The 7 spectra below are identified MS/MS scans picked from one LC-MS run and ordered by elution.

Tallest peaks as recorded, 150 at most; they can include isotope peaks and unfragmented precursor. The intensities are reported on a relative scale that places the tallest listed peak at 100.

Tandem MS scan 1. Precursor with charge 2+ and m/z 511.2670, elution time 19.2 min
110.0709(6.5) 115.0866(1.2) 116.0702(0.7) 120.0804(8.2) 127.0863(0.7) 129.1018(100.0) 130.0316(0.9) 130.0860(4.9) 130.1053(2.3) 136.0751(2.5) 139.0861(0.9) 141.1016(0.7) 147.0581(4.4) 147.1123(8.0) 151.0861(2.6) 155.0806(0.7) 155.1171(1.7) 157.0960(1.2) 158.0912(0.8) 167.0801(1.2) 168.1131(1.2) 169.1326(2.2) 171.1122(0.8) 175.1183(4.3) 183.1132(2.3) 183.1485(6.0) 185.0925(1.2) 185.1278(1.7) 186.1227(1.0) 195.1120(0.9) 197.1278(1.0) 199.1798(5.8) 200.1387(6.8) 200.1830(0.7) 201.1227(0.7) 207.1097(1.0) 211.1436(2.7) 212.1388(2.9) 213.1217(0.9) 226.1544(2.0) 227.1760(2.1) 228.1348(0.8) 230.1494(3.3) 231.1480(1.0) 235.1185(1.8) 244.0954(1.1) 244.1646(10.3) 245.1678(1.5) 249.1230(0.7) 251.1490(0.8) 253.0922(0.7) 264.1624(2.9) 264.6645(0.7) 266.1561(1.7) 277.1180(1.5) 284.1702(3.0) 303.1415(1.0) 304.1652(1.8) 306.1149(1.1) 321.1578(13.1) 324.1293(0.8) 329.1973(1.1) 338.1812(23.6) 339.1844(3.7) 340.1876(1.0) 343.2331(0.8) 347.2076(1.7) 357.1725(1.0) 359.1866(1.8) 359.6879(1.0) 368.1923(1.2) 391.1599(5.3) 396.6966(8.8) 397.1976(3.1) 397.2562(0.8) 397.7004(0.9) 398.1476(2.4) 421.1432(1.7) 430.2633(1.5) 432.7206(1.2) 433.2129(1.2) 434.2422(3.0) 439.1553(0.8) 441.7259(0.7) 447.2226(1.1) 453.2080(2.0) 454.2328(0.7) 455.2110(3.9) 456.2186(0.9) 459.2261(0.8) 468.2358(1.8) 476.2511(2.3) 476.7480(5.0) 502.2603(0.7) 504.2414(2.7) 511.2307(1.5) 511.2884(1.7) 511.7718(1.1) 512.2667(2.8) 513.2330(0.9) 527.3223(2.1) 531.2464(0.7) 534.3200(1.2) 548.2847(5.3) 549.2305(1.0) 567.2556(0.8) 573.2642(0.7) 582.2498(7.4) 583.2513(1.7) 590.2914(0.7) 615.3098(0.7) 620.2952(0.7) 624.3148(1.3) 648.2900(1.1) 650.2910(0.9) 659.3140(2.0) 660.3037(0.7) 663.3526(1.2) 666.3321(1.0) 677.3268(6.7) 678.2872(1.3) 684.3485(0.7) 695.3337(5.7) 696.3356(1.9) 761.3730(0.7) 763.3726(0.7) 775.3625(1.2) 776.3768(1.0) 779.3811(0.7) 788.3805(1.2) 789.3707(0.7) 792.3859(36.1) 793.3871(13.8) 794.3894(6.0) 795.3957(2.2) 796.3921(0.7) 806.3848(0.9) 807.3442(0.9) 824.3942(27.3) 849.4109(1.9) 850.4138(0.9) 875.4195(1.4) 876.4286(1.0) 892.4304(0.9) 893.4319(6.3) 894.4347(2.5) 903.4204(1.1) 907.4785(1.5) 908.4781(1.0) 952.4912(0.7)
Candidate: KTPIEDYR
How sure: 99%
Also possible: none in contention
Assignments:
y6	792.3859
y2	338.1812
y6 M+1	793.3871
y2-17	321.1578
y6^2	396.6966
y4	582.2498
y5-18	677.3268
y7	893.4319
y6 M+2	794.3894
y5	695.3337
y1	175.1183
internal-PIED	455.2110
y2 M+1	339.1844
b2	230.1494
y6^2 M+1	397.1976
b2-18	212.1388
immonium Y	136.0751
y7 M+1	894.4347
y6 M+3	795.3957
y3	453.2080
y5 M+1	696.3356
y4 M+1	583.2513
y7-18	875.4195
y6-17	775.3625
y7^2	447.2226
internal-PIE	340.1876
y7-18 M+1	876.4286
internal-PIED M+1	456.2186
y6^2 M+2	397.7004
b2-17	213.1217
y1-17	158.0912
precursor-18^2	502.2603
b6	684.3485
Probably co-isolated: EGHDKPVFNGAGKPHSSTSSPSVPK [z=5] - y1 147.1123, y2 244.1646, b3 324.1293, y3 343.2331, y4 430.2633, b4 439.1553, b7 763.3726

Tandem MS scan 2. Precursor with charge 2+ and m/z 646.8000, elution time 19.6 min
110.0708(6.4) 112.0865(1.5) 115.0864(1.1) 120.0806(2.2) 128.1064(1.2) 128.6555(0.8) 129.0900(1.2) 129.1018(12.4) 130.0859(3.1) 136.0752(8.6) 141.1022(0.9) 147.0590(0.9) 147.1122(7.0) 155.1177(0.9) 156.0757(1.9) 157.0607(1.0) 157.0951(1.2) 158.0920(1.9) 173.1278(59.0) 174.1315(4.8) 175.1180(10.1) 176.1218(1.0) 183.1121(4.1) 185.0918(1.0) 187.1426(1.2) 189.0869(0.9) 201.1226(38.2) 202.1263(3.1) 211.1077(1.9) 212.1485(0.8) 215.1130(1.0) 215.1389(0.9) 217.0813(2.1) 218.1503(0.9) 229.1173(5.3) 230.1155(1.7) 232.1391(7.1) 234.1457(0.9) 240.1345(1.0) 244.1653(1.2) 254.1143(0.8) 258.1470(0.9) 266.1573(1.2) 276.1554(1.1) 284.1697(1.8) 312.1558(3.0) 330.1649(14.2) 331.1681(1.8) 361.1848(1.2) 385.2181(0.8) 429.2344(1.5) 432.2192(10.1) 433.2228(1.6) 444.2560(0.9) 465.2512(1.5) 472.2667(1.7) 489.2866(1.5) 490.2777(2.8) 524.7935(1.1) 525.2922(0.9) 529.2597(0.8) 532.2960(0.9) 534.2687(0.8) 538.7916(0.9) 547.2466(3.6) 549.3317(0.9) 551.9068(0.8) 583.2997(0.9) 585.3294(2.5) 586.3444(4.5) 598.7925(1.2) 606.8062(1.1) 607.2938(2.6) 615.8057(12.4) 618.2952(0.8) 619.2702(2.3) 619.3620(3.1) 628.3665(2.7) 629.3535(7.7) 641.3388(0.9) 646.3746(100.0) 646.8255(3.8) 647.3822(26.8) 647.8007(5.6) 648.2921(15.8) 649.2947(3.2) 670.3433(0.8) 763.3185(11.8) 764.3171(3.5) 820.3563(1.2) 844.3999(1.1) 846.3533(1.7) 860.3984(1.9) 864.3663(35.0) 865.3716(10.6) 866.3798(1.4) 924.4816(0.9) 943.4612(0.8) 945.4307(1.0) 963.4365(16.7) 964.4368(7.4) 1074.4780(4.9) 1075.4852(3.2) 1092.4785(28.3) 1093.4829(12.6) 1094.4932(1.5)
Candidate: TVEVTDTDAEGR
How sure: 99%
Also possible: none in contention
Assignments:
a2	173.1278
b2	201.1226
y8	864.3663
y10	1092.4785
y9	963.4365
b3	330.1649
y10 M+1	1093.4829
y7	763.3185
y8 M+1	865.3716
y1	175.1180
y4	432.2192
y9 M+1	964.4368
y2	232.1391
internal-VE	229.1173
a2 M+1	174.1315
b2-18	183.1121
y5	547.2466
y7 M+1	764.3171
b2 M+1	202.1263
b3-18	312.1558
internal-TD	217.0813
internal-VE-18	211.1077
y1-17	158.0920
b3 M+1	331.1681
y8-18	846.3533
y4 M+1	433.2228
immonium R-17	112.0865
b4	429.2344
y10 M+2	1094.4932
y8 M+2	866.3798
y3	361.1848
y9-18	945.4307
y2-17	215.1130
y1 M+1	176.1218
internal-TD-28	189.0869

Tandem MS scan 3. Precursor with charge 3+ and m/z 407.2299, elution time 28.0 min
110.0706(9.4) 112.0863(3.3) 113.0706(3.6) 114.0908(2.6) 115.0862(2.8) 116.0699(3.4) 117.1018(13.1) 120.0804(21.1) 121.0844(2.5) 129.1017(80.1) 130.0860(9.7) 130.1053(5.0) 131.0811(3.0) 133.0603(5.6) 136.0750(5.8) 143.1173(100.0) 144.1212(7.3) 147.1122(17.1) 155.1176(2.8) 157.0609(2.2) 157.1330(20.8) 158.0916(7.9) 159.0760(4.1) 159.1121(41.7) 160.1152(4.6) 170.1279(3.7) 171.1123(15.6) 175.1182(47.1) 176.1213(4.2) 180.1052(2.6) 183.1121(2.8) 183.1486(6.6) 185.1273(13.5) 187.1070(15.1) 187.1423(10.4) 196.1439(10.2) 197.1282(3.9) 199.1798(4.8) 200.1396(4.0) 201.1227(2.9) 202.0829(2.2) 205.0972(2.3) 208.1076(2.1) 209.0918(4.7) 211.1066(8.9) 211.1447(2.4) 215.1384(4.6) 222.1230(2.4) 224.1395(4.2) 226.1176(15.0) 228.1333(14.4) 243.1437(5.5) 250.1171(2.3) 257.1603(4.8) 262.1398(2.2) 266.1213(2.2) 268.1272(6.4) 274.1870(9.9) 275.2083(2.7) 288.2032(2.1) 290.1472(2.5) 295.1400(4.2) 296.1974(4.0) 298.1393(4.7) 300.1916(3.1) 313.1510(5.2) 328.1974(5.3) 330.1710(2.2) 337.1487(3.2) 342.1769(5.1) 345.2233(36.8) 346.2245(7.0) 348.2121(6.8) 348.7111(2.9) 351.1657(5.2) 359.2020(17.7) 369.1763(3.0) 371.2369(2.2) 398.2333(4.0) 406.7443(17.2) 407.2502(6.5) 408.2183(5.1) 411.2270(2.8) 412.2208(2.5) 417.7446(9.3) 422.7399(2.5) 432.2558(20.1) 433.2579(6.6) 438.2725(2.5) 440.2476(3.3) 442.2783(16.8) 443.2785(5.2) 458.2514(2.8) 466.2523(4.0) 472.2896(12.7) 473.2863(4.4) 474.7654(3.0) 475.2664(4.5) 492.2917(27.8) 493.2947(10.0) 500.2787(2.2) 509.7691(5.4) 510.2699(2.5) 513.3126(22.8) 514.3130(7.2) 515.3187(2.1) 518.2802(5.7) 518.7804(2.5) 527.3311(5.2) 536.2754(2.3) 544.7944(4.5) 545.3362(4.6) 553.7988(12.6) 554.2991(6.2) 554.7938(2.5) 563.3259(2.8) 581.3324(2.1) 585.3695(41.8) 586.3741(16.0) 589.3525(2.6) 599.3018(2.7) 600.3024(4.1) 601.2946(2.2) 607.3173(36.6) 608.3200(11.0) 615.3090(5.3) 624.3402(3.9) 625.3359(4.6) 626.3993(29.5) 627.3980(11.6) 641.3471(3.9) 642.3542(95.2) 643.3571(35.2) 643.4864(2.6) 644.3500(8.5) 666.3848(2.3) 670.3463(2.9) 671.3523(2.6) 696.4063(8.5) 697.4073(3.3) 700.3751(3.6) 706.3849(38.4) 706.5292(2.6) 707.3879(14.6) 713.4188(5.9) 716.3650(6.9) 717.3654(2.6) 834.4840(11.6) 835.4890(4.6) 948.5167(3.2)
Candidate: IASNKVDFGIR
How sure: 99%
Also possible: none in contention
Assignments:
y1	175.1182
y6	706.3849
y3	345.2233
y5	607.3173
y4	492.2917
immonium F	120.0804
a2	157.1330
y6 M+1	707.3879
b2	185.1273
y10^2	553.7988
y7	834.4840
y5 M+1	608.3200
y4 M+1	493.2947
y7^2	417.7446
y1-17	158.0916
y3 M+1	346.2245
y10^2 M+1	554.2991
y9^2	518.2802
y9-17^2	509.7691
y3-17	328.1974
y7 M+1	835.4890
y10-18^2	544.7944
y4-17	475.2664
y1 M+1	176.1213
y8-17^2	466.2523
immonium R-17	112.0863
y8	948.5167
y8^2	474.7654
b4-17	369.1763
y9-17^2 M+1	510.2699
y9^2 M+1	518.7804
immonium F M+1	121.0844
y2	288.2032

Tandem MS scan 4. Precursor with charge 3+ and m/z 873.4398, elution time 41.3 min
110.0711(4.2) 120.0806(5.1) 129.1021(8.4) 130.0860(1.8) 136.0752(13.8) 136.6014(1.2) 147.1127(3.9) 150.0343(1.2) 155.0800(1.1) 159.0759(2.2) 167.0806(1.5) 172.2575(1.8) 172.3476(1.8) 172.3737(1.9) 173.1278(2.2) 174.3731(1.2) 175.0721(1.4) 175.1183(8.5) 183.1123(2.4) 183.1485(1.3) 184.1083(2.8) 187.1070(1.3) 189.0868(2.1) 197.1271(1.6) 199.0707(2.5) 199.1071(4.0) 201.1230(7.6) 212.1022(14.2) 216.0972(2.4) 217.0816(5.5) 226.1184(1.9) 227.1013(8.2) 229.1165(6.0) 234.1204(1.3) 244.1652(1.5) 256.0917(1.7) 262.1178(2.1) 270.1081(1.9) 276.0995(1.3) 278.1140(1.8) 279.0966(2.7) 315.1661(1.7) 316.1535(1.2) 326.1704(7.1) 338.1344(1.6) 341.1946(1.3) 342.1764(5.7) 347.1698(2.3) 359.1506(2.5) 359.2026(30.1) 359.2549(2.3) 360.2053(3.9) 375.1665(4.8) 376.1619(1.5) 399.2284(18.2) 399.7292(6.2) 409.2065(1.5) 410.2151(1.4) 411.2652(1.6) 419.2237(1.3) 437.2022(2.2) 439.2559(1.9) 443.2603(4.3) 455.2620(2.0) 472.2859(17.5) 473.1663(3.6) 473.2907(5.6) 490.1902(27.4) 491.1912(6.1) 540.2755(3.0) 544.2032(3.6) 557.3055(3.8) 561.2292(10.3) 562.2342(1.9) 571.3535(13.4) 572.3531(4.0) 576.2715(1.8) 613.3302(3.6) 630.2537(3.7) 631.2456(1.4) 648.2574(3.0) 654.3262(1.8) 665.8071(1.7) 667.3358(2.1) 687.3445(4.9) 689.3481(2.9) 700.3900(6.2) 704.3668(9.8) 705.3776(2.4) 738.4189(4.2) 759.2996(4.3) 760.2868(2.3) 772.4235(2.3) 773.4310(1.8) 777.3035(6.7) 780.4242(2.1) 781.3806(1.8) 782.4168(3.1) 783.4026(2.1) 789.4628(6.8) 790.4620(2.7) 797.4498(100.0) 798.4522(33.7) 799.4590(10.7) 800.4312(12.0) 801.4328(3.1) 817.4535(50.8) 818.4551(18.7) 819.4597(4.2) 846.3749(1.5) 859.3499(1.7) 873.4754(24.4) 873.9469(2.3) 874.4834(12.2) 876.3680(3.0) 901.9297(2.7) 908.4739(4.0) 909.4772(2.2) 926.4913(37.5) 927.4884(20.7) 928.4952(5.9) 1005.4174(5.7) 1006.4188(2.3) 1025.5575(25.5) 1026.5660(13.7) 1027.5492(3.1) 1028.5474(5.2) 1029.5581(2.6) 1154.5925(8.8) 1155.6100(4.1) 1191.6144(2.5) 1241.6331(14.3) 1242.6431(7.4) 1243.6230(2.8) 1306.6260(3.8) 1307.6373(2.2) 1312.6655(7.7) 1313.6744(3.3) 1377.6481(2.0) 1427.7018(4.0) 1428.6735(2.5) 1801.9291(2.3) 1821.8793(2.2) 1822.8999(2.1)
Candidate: KNTVNFIPNYDASEVEPEVLPSR
How sure: 99%
Also possible: none in contention
Assignments:
y7	797.4498
b7	817.4535
y8	926.4913
y7 M+1	798.4522
y3	359.2026
internal-PNYD	490.1902
y9	1025.5575
y8 M+1	927.4884
b7 M+1	818.4551
y7^2	399.2284
y4	472.2859
y11	1241.6331
internal-PN	212.1022
immonium Y	136.0752
y9 M+1	1026.5660
y5	571.3535
b7-17	800.4312
y7 M+2	799.4590
internal-PNYDA	561.2292
b6	704.3668
y10	1154.5925
y1	175.1183
internal-EP	227.1013
y12	1312.6655
internal-TV	201.1230
y11 M+1	1242.6431
internal-VEP	326.1704
a7	789.4628
y7^2 M+1	399.7292
y6	700.3900
internal-PNYD M+1	491.1912
internal-EV	229.1165
y8 M+2	928.4952
y3-17	342.1764
y4 M+1	473.2907
internal-SE	217.0816
b9	1028.5474
immonium F	120.0806
b6-17	687.3445
internal-PNY	375.1665
b4	443.2603
b7 M+2	819.4597
internal-EP-28	199.1071
y8-18	908.4739
y13	1427.7018
y5 M+1	572.3531
y3 M+1	360.2053
b5	557.3055
b11	1306.6260
y12 M+1	1313.6744
b7-17 M+1	801.4328
b5-17	540.2755
internal-PNYDAS	648.2574
b12^2	689.3481
internal-PN-28	184.1083
a7 M+1	790.4620
internal-YD	279.0966
b9 M+1	1029.5581
internal-SE-18	199.0707
b10	1191.6144
internal-NT	216.0972
internal-TV-18	183.1123
y8-18 M+1	909.4772
b11 M+1	1307.6373
internal-TV-28	173.1278
internal-AS	159.0759
y7-17	780.4242
internal-SE-28	189.0868
internal-NF	262.1178
y4-17	455.2620
internal-PEVL	439.2559
b2-17	226.1184
internal-PNYDA M+1	562.2342
internal-NY	278.1140
internal-NTV	315.1661
y3-18	341.1946

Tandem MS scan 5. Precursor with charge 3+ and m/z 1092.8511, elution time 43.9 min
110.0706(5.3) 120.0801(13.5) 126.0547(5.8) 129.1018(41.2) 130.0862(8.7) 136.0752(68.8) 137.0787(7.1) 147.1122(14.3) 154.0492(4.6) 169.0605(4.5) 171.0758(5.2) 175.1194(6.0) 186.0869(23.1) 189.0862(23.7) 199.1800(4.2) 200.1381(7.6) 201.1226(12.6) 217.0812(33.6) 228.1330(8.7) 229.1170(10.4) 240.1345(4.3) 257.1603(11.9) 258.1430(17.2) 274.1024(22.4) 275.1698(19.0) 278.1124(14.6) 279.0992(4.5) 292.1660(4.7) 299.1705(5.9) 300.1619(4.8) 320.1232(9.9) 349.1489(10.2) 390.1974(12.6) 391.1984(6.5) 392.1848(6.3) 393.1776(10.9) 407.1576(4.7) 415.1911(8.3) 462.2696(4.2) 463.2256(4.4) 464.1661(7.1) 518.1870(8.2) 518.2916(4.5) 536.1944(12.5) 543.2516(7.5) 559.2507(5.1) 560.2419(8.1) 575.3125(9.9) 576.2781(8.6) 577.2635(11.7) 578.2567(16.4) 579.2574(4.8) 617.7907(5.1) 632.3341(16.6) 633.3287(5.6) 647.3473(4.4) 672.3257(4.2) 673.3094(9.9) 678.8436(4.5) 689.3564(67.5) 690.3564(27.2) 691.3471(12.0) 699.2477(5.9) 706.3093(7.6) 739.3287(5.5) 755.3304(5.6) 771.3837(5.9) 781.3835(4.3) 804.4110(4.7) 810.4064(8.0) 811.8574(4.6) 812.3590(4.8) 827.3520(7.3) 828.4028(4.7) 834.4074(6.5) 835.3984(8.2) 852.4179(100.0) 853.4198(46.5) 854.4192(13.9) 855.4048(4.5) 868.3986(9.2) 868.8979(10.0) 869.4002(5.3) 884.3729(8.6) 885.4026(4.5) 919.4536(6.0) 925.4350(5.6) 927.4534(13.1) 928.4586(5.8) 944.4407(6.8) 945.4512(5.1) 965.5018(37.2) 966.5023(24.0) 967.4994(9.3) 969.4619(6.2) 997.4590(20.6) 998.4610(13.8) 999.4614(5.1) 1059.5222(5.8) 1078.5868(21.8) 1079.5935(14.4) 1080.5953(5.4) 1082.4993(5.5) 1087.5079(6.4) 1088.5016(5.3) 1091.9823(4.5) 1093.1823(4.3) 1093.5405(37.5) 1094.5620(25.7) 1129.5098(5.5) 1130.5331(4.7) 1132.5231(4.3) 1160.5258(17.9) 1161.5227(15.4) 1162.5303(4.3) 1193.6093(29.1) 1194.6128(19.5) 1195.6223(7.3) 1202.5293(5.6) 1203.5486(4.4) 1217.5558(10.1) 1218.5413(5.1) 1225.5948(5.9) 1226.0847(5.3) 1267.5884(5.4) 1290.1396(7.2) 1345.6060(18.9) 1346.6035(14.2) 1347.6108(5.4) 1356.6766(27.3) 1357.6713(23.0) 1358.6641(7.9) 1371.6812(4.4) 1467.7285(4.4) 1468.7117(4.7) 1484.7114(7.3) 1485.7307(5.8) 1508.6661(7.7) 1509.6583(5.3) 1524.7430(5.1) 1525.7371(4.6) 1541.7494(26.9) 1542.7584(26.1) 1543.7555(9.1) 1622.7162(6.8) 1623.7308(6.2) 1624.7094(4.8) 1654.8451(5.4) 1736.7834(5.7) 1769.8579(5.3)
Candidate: SEGFDYKGLYGQYNLGQYDLIYGGGKDQK
How sure: 99%
Also possible: none in contention
Assignments:
y8	852.4179
immonium Y	136.0752
y7	689.3564
y8 M+1	853.4198
y1-18	129.1018
y9	965.5018
b2	217.0812
y11	1193.6093
y12	1356.6766
y7 M+1	690.3564
y14	1541.7494
y14 M+1	1542.7584
y9 M+1	966.5023
a2	189.0862
internal-GQ	186.0869
y12 M+1	1357.6713
b3	274.1024
y10	1078.5868
b9	997.4590
y11 M+1	1194.6128
y2	275.1698
b12	1345.6060
b10	1160.5258
y2-17	258.1430
y6	632.3341
b10 M+1	1161.5227
internal-YN	278.1124
y10 M+1	1079.5935
y1	147.1122
b12 M+1	1346.6035
y8 M+2	854.4192
b9 M+1	998.4610
immonium F	120.0801
y3	390.1974
internal-DL-28	201.1226
b5	536.1944
y2-18	257.1603
internal-DL	229.1170
internal-YGQ	349.1489
b11	1217.5558
b15^2 M+1	868.8979
internal-GFD	320.1232
y5	575.3125
b12^2	673.3094
y9 M+2	967.4994
b15^2	868.3986
y14 M+2	1543.7555
internal-NL	228.1330
y1-17	130.0862
b8	884.3729
y8-17	835.3984
b5-18	518.1870
y12 M+2	1358.6641
b13	1508.6661
internal-NL-28	200.1381
b7	827.3520
y13	1484.7114
y11 M+2	1195.6223
immonium Y M+1	137.0787
b14	1622.7162
y8-18	834.4074
internal-YNL	391.1984
b14 M+1	1623.7308
a9	969.4619
y14^2	771.3837
internal-LGQ	299.1705
y22^2	1225.5948
y10 M+2	1080.5953
y15	1654.8451
b12 M+2	1347.6108
b15^2 M+2	869.4002
b13 M+1	1509.6583
b9 M+2	999.4614
y14-17	1524.7430
b14^2 M+1	812.3590
internal-YK	292.1660
internal-QYD	407.1576
y14-17 M+1	1525.7371
b14^2	811.8574
y12^2	678.8436
internal-DY	279.0992
y4	518.2916
b10 M+2	1162.5303
a10	1132.5231
internal-YKGL	462.2696
y7-17	672.3257

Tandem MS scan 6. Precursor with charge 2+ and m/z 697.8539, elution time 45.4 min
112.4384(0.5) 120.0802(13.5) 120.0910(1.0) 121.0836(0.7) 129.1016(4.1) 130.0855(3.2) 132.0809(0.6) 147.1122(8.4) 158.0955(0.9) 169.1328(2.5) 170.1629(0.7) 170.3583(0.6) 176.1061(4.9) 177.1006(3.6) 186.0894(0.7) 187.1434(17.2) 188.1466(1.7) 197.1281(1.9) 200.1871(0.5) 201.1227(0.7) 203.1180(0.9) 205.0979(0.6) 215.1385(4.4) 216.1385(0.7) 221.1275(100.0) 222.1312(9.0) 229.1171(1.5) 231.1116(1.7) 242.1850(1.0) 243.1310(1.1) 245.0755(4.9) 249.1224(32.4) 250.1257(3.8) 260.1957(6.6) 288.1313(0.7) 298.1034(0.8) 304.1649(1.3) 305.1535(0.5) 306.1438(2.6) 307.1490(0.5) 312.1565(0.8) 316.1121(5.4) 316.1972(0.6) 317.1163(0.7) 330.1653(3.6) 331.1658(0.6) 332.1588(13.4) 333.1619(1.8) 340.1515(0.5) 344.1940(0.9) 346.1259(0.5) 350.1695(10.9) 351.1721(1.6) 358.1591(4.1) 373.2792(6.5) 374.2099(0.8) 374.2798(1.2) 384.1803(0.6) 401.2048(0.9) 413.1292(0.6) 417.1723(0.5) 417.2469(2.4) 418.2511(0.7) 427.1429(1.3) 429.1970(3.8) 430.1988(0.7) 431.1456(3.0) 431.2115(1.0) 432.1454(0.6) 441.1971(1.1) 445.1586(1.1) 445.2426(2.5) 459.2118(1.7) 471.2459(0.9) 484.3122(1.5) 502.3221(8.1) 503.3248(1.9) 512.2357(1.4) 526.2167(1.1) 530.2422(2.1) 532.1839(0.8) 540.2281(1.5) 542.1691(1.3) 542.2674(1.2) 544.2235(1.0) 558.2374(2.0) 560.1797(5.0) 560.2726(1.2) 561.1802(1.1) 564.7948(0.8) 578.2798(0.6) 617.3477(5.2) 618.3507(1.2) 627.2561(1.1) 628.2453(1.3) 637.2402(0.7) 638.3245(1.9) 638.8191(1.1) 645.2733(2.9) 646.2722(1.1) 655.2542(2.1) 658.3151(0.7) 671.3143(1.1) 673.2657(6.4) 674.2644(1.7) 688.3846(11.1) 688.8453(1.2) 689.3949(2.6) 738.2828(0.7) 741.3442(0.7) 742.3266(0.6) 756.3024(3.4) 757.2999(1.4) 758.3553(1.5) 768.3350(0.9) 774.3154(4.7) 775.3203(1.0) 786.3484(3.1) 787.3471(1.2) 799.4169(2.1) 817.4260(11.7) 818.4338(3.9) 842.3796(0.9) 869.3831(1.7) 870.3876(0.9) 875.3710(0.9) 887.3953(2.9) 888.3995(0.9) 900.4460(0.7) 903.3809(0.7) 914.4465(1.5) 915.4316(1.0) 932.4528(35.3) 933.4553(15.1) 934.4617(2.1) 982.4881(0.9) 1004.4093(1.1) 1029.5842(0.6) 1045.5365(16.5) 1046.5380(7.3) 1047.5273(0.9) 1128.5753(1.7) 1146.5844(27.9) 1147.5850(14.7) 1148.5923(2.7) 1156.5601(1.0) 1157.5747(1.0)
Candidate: TFTLDEADELLK
How sure: 99%
Also possible: none in contention
Assignments:
a2	221.1275
y8	932.4528
b2	249.1224
y10	1146.5844
internal-TL-28	187.1434
y9	1045.5365
y8 M+1	933.4553
y10 M+1	1147.5850
immonium F	120.0802
b3-18	332.1588
y7	817.4260
y6	688.3846
b3	350.1695
a2 M+1	222.1312
y1	147.1122
y4	502.3221
y9 M+1	1046.5380
y2	260.1957
y3	373.2792
internal-DEA	316.1121
y5	617.3477
internal-DE	245.0755
internal-TL	215.1385
internal-LDE	358.1591
y1-18	129.1016
y7 M+1	818.4338
internal-LDEA	429.1970
b2 M+1	250.1257
internal-TLD	330.1653
y1-17	130.0855
y10 M+2	1148.5923
b4-18	445.2426
y7-18	799.4169
y8 M+2	934.4617
y11-18^2	638.3245
internal-TL-18	197.1281
y4 M+1	503.3248
b3-18 M+1	333.1619
internal-TL-28 M+1	188.1466
b2-18	231.1116
y10-18	1128.5753
b3 M+1	351.1721
internal-LD	229.1171
y8-18	914.4465
y4-18	484.3122
y3 M+1	374.2798
y5 M+1	618.3507
b5-18	560.2726
precursor-18^2	688.8453
b9-18	1004.4093
internal-EL	243.1310
y8-17	915.4316
y2-18	242.1850
internal-DELL	471.2459
b8-18	875.3710
internal-TLD-18	312.1565
internal-DEA-18	298.1034
y10-18^2	564.7948
immonium F M+1	121.0836
internal-DEA M+1	317.1163
internal-LDEA M+1	430.1988
internal-LD-28	201.1227
b5	578.2798
internal-TLD M+1	331.1658
internal-LDE-18	340.1515

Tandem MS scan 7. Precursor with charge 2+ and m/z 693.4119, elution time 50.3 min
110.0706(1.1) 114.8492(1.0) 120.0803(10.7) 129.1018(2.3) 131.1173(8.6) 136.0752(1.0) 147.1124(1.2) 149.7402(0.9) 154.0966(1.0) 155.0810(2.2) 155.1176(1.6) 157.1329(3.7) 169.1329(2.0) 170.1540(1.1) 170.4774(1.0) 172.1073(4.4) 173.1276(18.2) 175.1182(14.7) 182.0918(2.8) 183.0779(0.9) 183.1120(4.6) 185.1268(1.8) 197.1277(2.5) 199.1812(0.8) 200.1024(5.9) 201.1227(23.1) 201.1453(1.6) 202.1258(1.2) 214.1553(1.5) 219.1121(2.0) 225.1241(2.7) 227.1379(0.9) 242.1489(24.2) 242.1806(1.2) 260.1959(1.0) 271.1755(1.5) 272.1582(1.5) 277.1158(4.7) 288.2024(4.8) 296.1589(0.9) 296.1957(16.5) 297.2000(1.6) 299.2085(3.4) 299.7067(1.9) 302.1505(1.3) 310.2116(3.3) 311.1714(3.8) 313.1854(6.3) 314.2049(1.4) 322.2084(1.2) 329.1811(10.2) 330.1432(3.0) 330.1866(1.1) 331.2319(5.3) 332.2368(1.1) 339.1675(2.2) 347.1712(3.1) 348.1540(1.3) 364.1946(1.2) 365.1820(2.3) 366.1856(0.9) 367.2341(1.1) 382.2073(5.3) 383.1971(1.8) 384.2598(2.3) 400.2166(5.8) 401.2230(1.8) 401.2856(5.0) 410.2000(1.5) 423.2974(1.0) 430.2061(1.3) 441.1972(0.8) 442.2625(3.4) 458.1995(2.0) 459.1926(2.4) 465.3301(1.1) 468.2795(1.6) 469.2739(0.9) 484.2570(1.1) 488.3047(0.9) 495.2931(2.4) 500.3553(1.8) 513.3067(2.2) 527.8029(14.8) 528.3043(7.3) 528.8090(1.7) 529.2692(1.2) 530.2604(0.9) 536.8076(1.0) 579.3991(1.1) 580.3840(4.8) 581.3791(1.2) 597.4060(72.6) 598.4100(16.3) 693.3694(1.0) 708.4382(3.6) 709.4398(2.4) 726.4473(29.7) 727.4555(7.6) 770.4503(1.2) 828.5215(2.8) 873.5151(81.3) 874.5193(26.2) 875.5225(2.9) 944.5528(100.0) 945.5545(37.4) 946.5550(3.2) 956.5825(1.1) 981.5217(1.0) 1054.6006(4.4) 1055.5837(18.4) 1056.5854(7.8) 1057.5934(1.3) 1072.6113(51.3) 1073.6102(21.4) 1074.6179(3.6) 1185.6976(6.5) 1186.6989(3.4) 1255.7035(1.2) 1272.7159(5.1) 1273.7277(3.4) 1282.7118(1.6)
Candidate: LSIQAFEPVLIR
How sure: 99%
Also possible: none in contention
Assignments:
y8	944.5528
y7	873.5151
y5	597.4060
y9	1072.6113
y8 M+1	945.5545
y6	726.4473
y7 M+1	874.5193
internal-IQ	242.1489
b2	201.1227
y9 M+1	1073.6102
y9-17	1055.5837
a2	173.1276
b3-18	296.1957
y5 M+1	598.4100
y9-18^2	527.8029
y1	175.1182
immonium F	120.0803
internal-SIQ	329.1811
y9-17 M+1	1056.5854
y6 M+1	727.4555
y9-18^2 M+1	528.3043
y10	1185.6976
internal-IQA	313.1854
internal-QA	200.1024
internal-SIQA	400.2166
y11	1272.7159
y3	401.2856
y2	288.2024
y5-17	580.3840
internal-FE	277.1158
b2-18	183.1120
internal-QA-28	172.1073
y9-18	1054.6006
internal-SIQ-18	311.1714
y6-18	708.4382
y9 M+2	1074.6179
b4	442.2625
y10 M+1	1186.6989
y11 M+1	1273.7277
internal-PVL	310.2116
y8 M+2	946.5550
internal-QAF	347.1712
internal-AFE-18	330.1432
y7 M+2	875.5225
internal-PV	197.1277
y6-18 M+1	709.4398
b5-18	495.2931
y3-17	384.2598
b5	513.3067
internal-PV-28	169.1329
internal-AF	219.1121
y4	500.3553
internal-SIQA M+1	401.2230
y9-18^2 M+2	528.8090
b3-18 M+1	297.2000
internal-IQ-28	214.1553
y2-17	271.1755
b3	314.2049
internal-AFE	348.1540
y9-17 M+2	1057.5934
b2 M+1	202.1258
y11-17	1255.7035
internal-SIQ M+1	330.1866
internal-PVLI	423.2974
y9^2	536.8076

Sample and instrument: Cleaved with trypsin. Instrument = Orbitrap Exploris 480; fragmentation = HCD.